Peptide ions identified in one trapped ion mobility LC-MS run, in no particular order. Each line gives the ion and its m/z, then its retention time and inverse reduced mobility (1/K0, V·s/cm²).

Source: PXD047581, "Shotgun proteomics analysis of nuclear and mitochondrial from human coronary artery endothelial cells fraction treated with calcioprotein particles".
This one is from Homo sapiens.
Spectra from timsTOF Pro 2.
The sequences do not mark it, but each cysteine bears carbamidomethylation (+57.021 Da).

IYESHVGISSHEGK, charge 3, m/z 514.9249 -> 1/K0 0.822, RT 9.1 min
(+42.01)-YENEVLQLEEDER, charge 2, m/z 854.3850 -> 1/K0 1.064, RT 33.9 min
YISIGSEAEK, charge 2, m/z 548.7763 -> 1/K0 0.864, RT 15.3 min
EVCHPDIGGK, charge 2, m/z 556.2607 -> 1/K0 0.855, RT 8.9 min
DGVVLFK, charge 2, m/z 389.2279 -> 1/K0 0.727, RT 26.3 min
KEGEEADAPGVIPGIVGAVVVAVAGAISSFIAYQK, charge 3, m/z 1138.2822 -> 1/K0 1.115, RT 54.7 min
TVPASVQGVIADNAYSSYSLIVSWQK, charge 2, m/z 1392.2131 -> 1/K0 1.398, RT 50.8 min
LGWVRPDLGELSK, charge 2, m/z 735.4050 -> 1/K0 1.022, RT 33.7 min
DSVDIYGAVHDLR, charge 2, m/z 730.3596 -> 1/K0 1.048, RT 30.8 min
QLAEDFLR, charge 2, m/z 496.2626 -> 1/K0 0.870, RT 27.0 min
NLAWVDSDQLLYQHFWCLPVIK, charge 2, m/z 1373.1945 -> 1/K0 1.418, RT 51.9 min
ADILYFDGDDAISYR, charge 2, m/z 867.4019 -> 1/K0 1.086, RT 41.7 min
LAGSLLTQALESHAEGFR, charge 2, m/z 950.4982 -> 1/K0 1.207, RT 40.4 min
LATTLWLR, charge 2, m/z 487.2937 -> 1/K0 0.836, RT 33.2 min
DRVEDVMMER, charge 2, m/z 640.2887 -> 1/K0 0.939, RT 17.2 min
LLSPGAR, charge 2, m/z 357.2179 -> 1/K0 0.732, RT 9.8 min
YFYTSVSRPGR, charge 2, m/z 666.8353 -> 1/K0 0.955, RT 15.0 min
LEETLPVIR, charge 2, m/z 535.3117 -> 1/K0 0.858, RT 29.0 min
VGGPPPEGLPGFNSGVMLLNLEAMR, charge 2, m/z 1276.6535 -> 1/K0 1.348, RT 51.9 min
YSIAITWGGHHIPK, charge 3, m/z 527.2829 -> 1/K0 0.834, RT 26.9 min
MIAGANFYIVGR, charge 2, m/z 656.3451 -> 1/K0 0.941, RT 35.9 min
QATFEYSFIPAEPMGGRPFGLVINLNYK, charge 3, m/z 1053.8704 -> 1/K0 1.098, RT 51.2 min
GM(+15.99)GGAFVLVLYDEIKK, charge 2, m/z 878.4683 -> 1/K0 1.194, RT 46.0 min
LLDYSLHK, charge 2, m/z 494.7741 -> 1/K0 0.833, RT 16.7 min
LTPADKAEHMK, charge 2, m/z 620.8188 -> 1/K0 0.927, RT 7.9 min
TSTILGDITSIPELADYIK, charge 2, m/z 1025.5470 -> 1/K0 1.194, RT 52.4 min
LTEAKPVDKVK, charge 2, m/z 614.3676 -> 1/K0 0.905, RT 7.6 min
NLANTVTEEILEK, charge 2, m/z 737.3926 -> 1/K0 0.993, RT 38.2 min
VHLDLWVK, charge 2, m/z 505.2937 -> 1/K0 0.881, RT 28.7 min
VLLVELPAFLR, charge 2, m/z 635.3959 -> 1/K0 0.943, RT 51.4 min
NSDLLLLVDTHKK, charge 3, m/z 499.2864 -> 1/K0 0.783, RT 25.5 min
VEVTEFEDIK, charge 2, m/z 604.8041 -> 1/K0 0.919, RT 28.3 min
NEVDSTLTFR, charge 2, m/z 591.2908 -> 1/K0 0.888, RT 22.7 min
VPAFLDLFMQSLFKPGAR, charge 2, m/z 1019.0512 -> 1/K0 1.287, RT 53.5 min
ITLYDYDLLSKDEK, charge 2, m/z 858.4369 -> 1/K0 1.157, RT 35.3 min
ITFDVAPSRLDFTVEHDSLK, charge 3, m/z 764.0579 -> 1/K0 0.988, RT 39.6 min
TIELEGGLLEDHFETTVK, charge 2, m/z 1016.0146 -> 1/K0 1.249, RT 39.8 min
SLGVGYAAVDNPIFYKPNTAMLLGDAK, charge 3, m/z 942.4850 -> 1/K0 1.022, RT 47.0 min
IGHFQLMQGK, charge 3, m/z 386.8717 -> 1/K0 0.751, RT 17.5 min
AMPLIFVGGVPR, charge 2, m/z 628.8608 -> 1/K0 0.932, RT 43.8 min
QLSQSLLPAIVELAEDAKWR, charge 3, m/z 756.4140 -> 1/K0 1.042, RT 51.8 min
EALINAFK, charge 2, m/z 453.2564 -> 1/K0 0.787, RT 25.7 min
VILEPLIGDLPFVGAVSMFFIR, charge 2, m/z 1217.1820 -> 1/K0 1.314, RT 54.5 min
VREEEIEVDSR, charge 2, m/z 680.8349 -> 1/K0 0.965, RT 11.0 min
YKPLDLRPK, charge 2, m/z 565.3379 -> 1/K0 0.894, RT 12.4 min
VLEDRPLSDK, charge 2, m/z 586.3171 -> 1/K0 0.892, RT 10.7 min
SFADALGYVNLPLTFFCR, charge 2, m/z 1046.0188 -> 1/K0 1.199, RT 53.5 min
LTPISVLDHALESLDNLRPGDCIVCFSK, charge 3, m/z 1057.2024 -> 1/K0 1.105, RT 52.7 min
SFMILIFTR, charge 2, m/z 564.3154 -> 1/K0 0.895, RT 49.1 min
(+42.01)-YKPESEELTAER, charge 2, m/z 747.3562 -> 1/K0 1.001, RT 16.3 min
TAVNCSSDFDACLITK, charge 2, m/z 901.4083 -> 1/K0 1.096, RT 29.1 min
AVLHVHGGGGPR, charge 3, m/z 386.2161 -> 1/K0 0.774, RT 7.4 min
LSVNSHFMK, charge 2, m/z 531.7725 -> 1/K0 0.880, RT 14.9 min
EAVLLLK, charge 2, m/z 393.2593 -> 1/K0 0.753, RT 24.8 min
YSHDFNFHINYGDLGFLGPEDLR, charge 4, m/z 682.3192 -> 1/K0 0.940, RT 46.8 min
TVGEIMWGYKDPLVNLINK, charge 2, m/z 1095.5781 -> 1/K0 1.284, RT 47.8 min
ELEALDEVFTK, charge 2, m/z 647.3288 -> 1/K0 0.931, RT 38.8 min
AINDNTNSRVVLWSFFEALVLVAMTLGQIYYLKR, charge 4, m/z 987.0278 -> 1/K0 1.144, RT 54.6 min
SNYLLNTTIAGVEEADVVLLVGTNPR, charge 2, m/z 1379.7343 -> 1/K0 1.393, RT 53.0 min
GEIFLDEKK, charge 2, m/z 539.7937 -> 1/K0 0.853, RT 14.2 min
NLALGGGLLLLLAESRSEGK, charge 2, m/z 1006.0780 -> 1/K0 1.317, RT 50.5 min